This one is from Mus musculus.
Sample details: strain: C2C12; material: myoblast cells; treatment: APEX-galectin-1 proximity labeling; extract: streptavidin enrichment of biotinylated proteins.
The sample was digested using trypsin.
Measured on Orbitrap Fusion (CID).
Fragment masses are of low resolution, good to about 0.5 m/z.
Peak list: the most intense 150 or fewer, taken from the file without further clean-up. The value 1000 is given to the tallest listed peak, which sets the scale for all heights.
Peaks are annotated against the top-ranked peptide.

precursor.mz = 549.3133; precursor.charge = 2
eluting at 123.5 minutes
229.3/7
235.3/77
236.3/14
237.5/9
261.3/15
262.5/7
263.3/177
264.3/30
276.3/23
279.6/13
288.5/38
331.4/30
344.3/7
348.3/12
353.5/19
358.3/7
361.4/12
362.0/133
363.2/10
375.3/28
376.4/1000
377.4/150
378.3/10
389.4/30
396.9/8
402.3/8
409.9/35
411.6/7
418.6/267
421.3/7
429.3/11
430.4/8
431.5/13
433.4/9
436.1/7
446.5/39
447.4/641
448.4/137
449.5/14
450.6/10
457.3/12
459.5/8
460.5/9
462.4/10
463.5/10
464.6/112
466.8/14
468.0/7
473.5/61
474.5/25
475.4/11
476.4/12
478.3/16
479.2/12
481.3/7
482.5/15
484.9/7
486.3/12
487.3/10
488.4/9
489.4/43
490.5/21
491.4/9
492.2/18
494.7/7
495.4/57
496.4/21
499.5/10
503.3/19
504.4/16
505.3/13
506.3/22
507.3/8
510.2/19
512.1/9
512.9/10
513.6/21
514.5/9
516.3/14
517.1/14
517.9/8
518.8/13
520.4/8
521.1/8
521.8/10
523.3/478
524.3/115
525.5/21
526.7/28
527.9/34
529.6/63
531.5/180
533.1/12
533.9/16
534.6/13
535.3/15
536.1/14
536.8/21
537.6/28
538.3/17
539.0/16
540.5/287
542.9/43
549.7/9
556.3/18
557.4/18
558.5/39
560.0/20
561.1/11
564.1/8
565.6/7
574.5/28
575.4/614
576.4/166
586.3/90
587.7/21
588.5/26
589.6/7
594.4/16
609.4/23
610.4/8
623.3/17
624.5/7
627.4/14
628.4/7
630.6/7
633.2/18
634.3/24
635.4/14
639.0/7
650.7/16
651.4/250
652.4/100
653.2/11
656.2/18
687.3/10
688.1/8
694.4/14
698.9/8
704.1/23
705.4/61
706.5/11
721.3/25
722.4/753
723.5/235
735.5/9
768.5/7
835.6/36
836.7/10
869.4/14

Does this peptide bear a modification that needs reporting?
Yes, the peptide is modified: a TMT 6/10/11-plex tag on K7.

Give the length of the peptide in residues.
Residues: 7.

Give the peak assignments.
mz,ion
376.4,y1+ or b3+
722.4,y4+ or b6+
447.4,y2+
575.4,y3+
523.3,b4+
540.5,precursor-H2O++
418.6,y5++
651.4,b5+
263.3,b2+
576.4,y3+ isotope
448.4,y2+ isotope
362.0,y4++
524.3,b4+ isotope
652.4,b5+ isotope
558.5,y3-NH3+
835.6,y5+
634.3,b5-NH3+
836.7,y5+ isotope

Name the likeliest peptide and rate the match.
{"DFLFQAK(tmt)": 0.99}